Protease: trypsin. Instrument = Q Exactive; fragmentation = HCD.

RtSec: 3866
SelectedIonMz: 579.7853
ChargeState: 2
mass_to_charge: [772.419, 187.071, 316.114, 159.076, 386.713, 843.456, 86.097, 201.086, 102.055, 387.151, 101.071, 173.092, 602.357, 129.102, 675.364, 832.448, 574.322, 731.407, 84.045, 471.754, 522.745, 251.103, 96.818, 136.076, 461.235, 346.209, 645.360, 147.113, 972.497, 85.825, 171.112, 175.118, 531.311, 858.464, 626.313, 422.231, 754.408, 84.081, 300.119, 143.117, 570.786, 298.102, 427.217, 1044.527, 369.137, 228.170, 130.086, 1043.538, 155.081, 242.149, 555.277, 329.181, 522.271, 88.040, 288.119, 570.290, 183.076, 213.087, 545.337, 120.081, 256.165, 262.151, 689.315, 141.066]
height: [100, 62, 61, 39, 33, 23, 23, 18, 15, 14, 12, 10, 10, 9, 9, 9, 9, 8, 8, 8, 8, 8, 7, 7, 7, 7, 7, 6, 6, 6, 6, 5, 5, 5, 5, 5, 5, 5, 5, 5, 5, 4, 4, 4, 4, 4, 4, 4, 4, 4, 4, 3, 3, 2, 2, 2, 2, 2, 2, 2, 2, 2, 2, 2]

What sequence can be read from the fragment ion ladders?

With m/z 579.7853 and charge 2+, the precursor has a neutral mass of 1157.556 Da.

y series, read from the C-terminus, starting from water plus a proton (19.018):
y1 147.113: +128.095 = K
y3 346.209: +199.096 = a gap, perhaps A + Q
y4 461.235: +115.026 = D
y5 574.322: +113.087 = L/I
y6 675.364: +101.042 = T
y7 772.419: +97.055 = P
y8 843.456: +71.037 = A
y9 972.497: +129.041 = E
y10 1043.538: +71.041 = A
MH+ minus the last y ion: 115.03 = D

b series, N-terminal end first, starting from the mass of a proton (1.007):
b ion 187.071: +186.064 = a gap, perhaps W, or A + D, or E + G
b ion 316.114: +129.043 = E
b ion 387.151: +71.037 = A

These steps get as far as DAEAPTLD<gap 199.096>K, leaving the gaps open. Each L may be isoleucine.

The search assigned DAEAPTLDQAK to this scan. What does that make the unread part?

Gap 199.096 -> QA (199.096)
The whole peptide comes to 1157.556 Da, against 1157.556 measured.

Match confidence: 0.99
Fragment ions: 84.045 (imm. E-H2O) | 84.081 (imm. K-NH3) | 86.097 (imm. L/I) | 88.040 (a1) | 101.071 (imm. Q) | 102.055 (imm. E) | 129.102 (y1-H2O) | 130.086 (y1-NH3) | 147.113 (y1) | 159.076 (a2) | 173.092 (AE-CO internal) | 183.076 (AE-H2O internal) | 187.071 (b2) | 201.086 (AE internal) | 288.119 (a3) | 298.102 (b3-H2O) | 316.114 (b3) | 329.181 (y3-NH3) | 346.209 (y3) | 369.137 (b4-H2O) | 386.713 (y7^2+) | 387.151 (b4) | 422.231 (y8^2+) | 427.217 (PTLD internal) | 461.235 (y4) | 522.271 (y10^2+) | 555.277 (PTLDQ internal) | 574.322 (y5) | 626.313 (PTLDQA internal) | 675.364 (y6) | 754.408 (y7-H2O) | 772.419 (y7) | 843.456 (y8) | 972.497 (y9) | 1043.538 (y10)